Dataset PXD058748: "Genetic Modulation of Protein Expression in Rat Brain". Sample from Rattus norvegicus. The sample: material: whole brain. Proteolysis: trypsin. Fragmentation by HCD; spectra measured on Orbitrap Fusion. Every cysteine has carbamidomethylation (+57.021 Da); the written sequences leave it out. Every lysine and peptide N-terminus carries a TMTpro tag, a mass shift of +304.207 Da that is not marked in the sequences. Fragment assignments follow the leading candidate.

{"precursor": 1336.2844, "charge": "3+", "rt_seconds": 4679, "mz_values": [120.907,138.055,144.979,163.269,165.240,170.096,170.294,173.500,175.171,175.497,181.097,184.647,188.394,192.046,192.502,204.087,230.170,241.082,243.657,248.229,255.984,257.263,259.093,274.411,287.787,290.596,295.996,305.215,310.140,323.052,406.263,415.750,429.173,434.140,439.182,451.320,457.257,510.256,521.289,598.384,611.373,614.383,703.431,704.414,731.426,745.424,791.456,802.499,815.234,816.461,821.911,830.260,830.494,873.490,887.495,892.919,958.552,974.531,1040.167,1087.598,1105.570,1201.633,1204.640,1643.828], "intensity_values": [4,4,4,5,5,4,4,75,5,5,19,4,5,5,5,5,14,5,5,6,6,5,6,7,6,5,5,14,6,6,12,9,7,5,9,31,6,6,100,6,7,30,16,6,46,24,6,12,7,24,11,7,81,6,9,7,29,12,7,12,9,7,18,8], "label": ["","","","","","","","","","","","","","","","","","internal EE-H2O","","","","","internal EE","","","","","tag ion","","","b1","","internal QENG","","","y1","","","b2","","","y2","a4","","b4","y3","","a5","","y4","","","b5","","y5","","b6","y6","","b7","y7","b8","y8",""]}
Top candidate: TDPLVQENGCEEYGIMCPM[Oxidation]EEVMSAAMYK
How sure: 55%
Alternatives: TDPLVQENGCEEYGIM[Oxidation]CPMEEVMSAAMYK (prob. 45%)
Source protein: Oxidation resistance protein 1 (Oxr1, Q4V8B0)
Position in protein: 240-268
Measured neutral mass: 4005.831 Da